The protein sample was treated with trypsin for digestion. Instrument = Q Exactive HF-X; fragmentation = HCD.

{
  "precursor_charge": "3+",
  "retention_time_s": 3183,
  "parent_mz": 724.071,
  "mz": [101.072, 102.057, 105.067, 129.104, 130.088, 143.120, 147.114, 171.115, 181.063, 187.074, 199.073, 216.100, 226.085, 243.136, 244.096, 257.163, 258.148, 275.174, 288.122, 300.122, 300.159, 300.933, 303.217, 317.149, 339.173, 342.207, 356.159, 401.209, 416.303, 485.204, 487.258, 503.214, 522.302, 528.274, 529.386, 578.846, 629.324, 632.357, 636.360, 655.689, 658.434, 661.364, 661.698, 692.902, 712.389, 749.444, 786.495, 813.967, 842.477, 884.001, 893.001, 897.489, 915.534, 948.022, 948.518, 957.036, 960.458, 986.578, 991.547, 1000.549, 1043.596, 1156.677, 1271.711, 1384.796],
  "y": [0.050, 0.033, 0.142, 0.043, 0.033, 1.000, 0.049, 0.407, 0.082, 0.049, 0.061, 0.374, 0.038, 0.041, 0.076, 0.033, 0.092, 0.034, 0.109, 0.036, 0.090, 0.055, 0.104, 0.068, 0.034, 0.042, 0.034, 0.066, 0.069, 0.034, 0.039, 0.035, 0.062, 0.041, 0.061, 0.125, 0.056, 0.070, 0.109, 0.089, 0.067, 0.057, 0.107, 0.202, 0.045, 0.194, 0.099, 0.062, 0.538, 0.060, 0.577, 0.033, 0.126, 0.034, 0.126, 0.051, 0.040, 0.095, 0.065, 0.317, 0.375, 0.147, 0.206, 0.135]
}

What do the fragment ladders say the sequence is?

Precursor m/z = 724.071, charge = 3+, neutral mass = 2169.191 Da.

From a start of water plus a proton (19.018), the y ions read from the C-terminal end:
y1 147.114: +128.096 = K
y2 303.217: +156.103 = R
y3 416.303: +113.086 = L/I
y4 529.386: +113.083 = L/I
y5 658.434: +129.048 = E
y6 786.495: +128.061 = Q
y7 915.534: +129.039 = E
y8 986.578: +71.044 = A
y9 1043.596: +57.018 = G
y10 1156.677: +113.081 = L/I
y11 1271.711: +115.034 = D
y12 1384.796: +113.085 = L/I
Remaining mass between the last y ion and MH+: 785.40 = an open gap

Beginning at a proton (1.007), read the b ions from the N-terminus:
b2 171.115: +170.108 = a gap, perhaps A + V, or G + L/I
b3 258.148: +87.033 = S
b5 487.258: +229.110 = a gap, perhaps Q + T

b 487.258 plus y 1384.796 differs from the neutral mass plus two protons by 299.15 = a gap, perhaps L/I + W

Putting the steps together: [170.108 Da]S[229.110 Da][299.15 Da]LDLGAEQELLRK. This is not a full sequence. L stands for leucine or isoleucine, which have the same mass.

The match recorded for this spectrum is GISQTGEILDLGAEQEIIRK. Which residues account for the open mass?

GI weighs 170.106, for the gap of 170.108.
QT weighs 229.106, for the gap of 229.110.
GEI weighs 299.148, for the gap of 299.15.
Whole peptide: calculated 2169.164 Da, measured 2169.191.

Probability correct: 0.99
What each peak is:
y1 147.114
y2 303.217
y3 416.303
y4 529.386
y5 658.434
y6 786.495
y7 915.534
y8 986.578
y9 1043.596
y9 2+ 522.302
y10 1156.677
y10 2+ 578.846
y11 1271.711
y11 2+ 636.360
y12 1384.796
y12 2+ 692.902
y13 2+ 749.444
y14 2+ 813.967
y15 2+ 842.477
y16 2+ 893.001
y17 2+ 957.036
y18 2+ 1000.549
b2 171.115
b3 258.148
b5 487.258
y1-H2O 129.104
y1-NH3 130.088
y16-H2O 2+ 884.001
y17-H2O 2+ 948.022
y17-NH3 2+ 948.518
y18-H2O 2+ 991.547
a2 143.120
int GE 187.074
int SQ 216.100
int EI 243.136
int TGE 288.122
int GEI 300.159
int SQT 317.149
int ILD 342.207
int TGEI 401.209
immonium Q 101.072
immonium E 102.057